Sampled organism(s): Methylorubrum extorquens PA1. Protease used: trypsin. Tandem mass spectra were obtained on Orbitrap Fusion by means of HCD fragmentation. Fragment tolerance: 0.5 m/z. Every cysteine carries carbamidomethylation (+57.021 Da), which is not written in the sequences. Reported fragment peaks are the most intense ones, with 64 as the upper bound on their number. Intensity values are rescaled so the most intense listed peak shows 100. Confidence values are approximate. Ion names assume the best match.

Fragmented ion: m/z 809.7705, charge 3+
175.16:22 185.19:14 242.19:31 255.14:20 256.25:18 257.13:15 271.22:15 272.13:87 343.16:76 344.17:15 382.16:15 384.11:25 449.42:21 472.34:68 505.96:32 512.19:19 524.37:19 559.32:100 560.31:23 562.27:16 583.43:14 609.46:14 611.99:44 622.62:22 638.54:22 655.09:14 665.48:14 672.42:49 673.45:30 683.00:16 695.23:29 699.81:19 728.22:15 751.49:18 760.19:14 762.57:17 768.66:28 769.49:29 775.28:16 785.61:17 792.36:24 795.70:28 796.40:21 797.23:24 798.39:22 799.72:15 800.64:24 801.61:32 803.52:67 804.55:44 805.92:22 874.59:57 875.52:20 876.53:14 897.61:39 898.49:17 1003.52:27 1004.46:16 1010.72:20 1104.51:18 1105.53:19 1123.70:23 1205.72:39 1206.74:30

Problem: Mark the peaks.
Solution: y1 +R 175.16; y2 +P 272.13; y3 +A 343.16; y4 +E 472.34; y7 +M[Oxidation]IA 803.52; y8 +A 874.59; y9 +E 1003.52; y10 +T 1104.51; y11 +T 1205.72; b4 384.11; b6 +GA 512.19; b7 +A 583.43; b9 +SV 769.49; b11 +AG 897.61; b12 +L 1010.72; b12++ 505.96; b13 +L 1123.70; b13++ 562.27; b14++ +V 611.99; y2-NH3 255.14; y6-H2O 638.54; b9-H2O 751.49; b17-H2O++ 768.66; y15-H2O++ or y7-H2O 785.61; y7 iso1 804.55; y8 iso1 875.52; b11 iso1 898.49; y9 iso1 1004.46; y11 iso1 1206.74

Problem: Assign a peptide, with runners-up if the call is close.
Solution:
- AAIQGAASVAGLLVTTEAM[Oxidation]IAEAPR [very strong]

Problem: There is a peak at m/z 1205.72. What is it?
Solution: m/z 1205.72 is labelled y11, which refers to the last 11 residues (TTEAMIAEAPR), charge 1+.

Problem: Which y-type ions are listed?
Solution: y1, y2, y3, y4, y7, y8, y9, y10 and y11.